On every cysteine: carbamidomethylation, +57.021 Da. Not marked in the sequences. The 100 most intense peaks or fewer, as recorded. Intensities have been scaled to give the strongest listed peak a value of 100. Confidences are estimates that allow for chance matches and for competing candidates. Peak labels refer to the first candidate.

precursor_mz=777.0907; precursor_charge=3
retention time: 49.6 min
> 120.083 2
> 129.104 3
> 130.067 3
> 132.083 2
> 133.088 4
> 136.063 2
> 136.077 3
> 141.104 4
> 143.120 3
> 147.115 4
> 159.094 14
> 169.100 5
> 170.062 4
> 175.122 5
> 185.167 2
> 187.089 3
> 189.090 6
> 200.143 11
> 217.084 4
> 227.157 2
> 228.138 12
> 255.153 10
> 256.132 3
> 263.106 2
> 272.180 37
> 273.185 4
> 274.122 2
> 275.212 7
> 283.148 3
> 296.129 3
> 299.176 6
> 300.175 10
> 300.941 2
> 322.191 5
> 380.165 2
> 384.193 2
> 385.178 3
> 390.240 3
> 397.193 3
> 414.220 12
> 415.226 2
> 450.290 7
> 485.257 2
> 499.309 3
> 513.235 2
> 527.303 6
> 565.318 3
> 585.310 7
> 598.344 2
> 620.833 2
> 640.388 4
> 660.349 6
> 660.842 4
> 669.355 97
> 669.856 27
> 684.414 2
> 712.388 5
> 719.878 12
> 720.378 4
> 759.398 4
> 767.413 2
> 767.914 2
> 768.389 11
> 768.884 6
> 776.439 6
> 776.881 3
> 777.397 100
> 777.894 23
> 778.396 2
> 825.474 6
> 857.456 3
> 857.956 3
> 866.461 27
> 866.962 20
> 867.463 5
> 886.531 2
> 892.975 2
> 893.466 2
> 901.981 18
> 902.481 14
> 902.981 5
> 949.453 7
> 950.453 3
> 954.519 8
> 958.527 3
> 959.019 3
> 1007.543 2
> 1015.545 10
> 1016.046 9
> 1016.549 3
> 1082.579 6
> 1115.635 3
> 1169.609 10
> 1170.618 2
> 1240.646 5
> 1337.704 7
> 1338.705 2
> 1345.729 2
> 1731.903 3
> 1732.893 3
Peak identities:
147.115	y1+
275.212	y2+
390.240	y3+
640.388	y5+
886.531	y7+
1115.635	y9+
1345.729	y11+
767.413	y13++
1731.903	y15+
866.461	y15++
901.981	y16++
958.527	y17++
1015.545	y18++
300.175	b2+
414.220	b3+
527.303	b4+
598.344	b5+
129.104	y1-H2O+
857.456	y15-H2O++
892.975	y16-H2O++
893.466	y16-NH3++
397.193	b3-NH3+
272.180	a2+
499.309	a4+
299.176	int. NIA
120.083	F immonium
159.094	W immonium
273.185	a2+ isotope
415.226	b3+ isotope
767.914	y13++ isotope
857.956	y15-H2O++ isotope
866.962	y15++ isotope
867.463	y15++ 2nd isotope
902.481	y16++ isotope
902.981	y16++ 2nd isotope
1016.046	y18++ isotope
1016.549	y18++ 2nd isotope
1732.893	y15+ isotope
Potential peptides:
#1 WINIAPTSTTETQFVLHDKK, 99%
Modified residues: none; Calculated monoisotopic mass: 2328.2114 Da; Observed mass: 2328.250 Da
Likely also present: DTPASQELFDKFR, 2+, precursor 777.39. Ions: y1+ 175.122, b2+ 217.084, y2+ 322.191, b4+ 385.178, y3+ 450.290, y4+ 565.318, y5+ 712.388, y6+ 825.474, y7+ 954.519, y8+ 1082.579, y9+ 1169.609, y10+ 1240.646, y11+ 1337.704

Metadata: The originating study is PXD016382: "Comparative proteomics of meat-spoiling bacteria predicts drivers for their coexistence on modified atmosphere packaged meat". Sample details: material: bacterial cells; medium: meat simulation medium; time: exponential growth phase. Proteolytic enzyme: trypsin. The mass spectrometer used was Q Exactive HF-X, with HCD as the fragmentation method.